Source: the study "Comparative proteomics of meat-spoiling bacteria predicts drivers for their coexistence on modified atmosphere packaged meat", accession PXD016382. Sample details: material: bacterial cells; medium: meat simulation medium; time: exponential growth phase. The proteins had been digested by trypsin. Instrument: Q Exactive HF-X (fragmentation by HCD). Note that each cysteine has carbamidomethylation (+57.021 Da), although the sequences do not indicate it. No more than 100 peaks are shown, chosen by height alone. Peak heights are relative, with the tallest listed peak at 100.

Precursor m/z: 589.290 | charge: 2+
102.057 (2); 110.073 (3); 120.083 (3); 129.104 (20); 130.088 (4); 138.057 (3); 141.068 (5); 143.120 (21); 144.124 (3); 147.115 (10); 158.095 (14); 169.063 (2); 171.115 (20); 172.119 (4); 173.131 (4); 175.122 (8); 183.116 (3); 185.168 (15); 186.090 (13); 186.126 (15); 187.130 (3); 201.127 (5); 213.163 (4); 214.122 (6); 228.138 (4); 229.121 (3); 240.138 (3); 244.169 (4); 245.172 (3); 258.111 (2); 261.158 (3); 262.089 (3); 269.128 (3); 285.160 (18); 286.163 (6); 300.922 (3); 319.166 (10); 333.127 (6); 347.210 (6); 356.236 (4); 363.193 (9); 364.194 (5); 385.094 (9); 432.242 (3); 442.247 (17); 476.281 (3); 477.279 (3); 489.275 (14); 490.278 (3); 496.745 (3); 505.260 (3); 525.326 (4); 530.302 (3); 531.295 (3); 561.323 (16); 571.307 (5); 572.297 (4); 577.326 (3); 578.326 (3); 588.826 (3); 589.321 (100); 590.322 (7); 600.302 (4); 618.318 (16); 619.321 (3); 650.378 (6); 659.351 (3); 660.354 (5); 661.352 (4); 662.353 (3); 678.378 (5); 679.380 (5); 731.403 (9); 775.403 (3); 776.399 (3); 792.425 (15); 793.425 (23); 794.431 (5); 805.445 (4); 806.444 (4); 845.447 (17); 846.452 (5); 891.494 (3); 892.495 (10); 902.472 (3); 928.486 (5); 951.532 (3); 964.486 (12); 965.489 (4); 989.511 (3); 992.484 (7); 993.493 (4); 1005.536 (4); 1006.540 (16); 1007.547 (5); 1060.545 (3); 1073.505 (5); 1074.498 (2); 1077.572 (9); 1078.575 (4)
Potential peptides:
  NAM(+15.99)NIEGLGDK (secure, 99%)
PTMs: oxidation on M3; Matched intensity: 24%; Cleavages seen: 7 of 10; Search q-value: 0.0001; Species: Brochothrix thermosphacta; Observed mass: 1176.565 Da; Stretches of unproven order: N1-A2, G7-L8, G9-D10
Fragment annotation: 102.057 immonium E, 129.104 y1-H2O, 130.088 y1-NH3, 147.115 y1, 158.095 a2, 169.063 b2-NH3, 186.090 b2, 228.138 internal-GLG, 269.128 b3-CH4SO, 319.166 y3, 333.127 b3, 489.275 y5, 490.278 y5 iso1, 496.745 y9^2, 600.302 y6-H2O, 618.318 y6, 619.321 y6 iso1, 731.403 y7, 845.447 y8, 846.452 y8 iso1, 928.486 y9-CH4SO, 992.484 y9, 993.493 y9 iso1
Another precursor seems to contribute: VIGSGTSLDTAR [z=2] - 175.122 y1, 213.163 b2, 347.210 y3, 662.353 y6, 964.486 y10, 1077.572 y11